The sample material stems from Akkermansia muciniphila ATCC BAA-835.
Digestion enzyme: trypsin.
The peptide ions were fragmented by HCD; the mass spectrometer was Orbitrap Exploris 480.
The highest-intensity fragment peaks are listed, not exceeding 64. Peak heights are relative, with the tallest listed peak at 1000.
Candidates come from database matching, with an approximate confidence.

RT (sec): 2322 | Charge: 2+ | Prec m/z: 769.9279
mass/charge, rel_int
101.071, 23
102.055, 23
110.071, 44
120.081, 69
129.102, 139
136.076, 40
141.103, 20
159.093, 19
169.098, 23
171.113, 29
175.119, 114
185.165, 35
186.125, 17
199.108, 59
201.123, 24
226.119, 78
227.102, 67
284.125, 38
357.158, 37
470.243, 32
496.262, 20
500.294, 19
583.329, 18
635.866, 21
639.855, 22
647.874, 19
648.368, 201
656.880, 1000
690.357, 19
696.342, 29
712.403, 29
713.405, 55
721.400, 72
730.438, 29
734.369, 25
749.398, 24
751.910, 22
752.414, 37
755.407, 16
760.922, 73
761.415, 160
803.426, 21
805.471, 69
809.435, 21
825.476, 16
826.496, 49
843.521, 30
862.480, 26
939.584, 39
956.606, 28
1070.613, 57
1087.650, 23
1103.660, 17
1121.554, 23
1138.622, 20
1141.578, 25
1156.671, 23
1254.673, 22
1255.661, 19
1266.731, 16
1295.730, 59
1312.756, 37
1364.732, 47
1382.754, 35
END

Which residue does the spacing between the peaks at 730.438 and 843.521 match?
Observed difference: 113.083. Matching residue: leucine or isoleucine (L/I). Residue mass: 113.084.

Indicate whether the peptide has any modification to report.
No.

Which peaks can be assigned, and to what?
175.12 is y1 +R | 730.44 is y6 | 843.52 is y7 +I | 956.61 is y8 +L | 1087.65 is y9 +M | 1312.76 is y11 +PQ | 656.88 is y11^2+ | 721.40 is y12^2+ +E | 227.10 is b2 +PE | 696.34 is b6 | 809.44 is b7 +I | 1364.73 is b12 | 500.29 is y4-17 | 713.41 is y6-17 | 826.50 is y7-17 | 939.58 is y8-17 | 1070.61 is y9-17 | 1295.73 is y11-17 | 647.87 is y11-18^2+ | 648.37 is y11-17^2+ | 712.40 is y12-18^2+ | 199.11 is a2 | 760.92 is parent-18^2+ | 761.42 is parent-17^2+ | 226.12 is internal PQ | 357.16 is internal PQM | 470.24 is internal PQML | 583.33 is internal PQMLI | 101.07 is immonium Q | 102.06 is immonium E

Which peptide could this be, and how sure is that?
PEPQMLINVVSRR
Reliability: 0.99

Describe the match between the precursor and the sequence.
Error +0.9 ppm vs. calculated m/z 769.9272.